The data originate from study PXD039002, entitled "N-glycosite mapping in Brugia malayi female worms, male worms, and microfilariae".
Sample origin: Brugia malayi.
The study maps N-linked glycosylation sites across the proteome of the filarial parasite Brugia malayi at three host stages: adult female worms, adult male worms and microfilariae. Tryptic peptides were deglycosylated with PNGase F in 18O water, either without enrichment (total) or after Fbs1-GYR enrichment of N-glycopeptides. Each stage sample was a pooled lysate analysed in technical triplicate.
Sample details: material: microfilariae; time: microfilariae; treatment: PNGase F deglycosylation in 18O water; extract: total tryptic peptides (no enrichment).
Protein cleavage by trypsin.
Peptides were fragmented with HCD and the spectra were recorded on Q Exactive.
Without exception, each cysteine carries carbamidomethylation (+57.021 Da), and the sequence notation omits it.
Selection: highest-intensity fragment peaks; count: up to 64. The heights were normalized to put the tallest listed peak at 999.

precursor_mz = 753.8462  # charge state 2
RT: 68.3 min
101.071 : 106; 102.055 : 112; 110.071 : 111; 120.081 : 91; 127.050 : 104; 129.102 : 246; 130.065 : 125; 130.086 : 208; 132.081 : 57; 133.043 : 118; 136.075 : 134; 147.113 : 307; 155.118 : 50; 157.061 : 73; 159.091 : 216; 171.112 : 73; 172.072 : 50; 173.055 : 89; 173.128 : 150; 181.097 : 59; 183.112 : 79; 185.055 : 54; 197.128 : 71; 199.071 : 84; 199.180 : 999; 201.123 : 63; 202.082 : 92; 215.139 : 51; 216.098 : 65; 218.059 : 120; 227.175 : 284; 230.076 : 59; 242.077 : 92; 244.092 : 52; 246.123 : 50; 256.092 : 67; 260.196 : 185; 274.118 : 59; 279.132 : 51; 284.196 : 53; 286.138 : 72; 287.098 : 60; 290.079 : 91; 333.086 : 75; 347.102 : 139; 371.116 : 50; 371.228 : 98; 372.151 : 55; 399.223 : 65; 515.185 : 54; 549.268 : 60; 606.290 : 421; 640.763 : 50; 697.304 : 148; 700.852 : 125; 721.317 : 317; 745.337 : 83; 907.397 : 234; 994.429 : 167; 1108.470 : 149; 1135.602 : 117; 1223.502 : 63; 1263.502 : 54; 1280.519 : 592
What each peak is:
a2: 199.18
y11: 1280.52
y5: 606.29
y6: 721.32
y1: 147.11
b2: 227.18
y1-H2O: 129.10
y7: 907.40
imm. W: 159.09
y1-NH3: 130.09
y2: 260.20
y8: 994.43
y9: 1108.47
y12++: 697.30
int. GCE: 347.10
int. GC: 218.06
imm. C(cam): 133.04
imm. E: 102.06
y3-H2O: 371.23
int. NS: 202.08
int. CE: 290.08
int. GD: 173.06
precursor-NH3++: 745.34
int. DGC: 333.09
int. LG: 171.11
int. LGD: 286.14
b4: 399.22
y10: 1223.50
int. GDN: 287.10
y4: 549.27
int. SW: 274.12
int. DN: 230.08
y11-NH3: 1263.50
b3: 284.20
y11++: 640.76
int. SW-CO: 246.12
Interpretation: ILGDNSWDGCELK 99%
Formula: C64H99N17O23S
Calculated mass: 1505.6820 Da
Error: -2.8 ppm
Intensity explained: 73%
Cleavages seen: 11 of 12
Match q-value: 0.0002
Observed mass: 1505.678 Da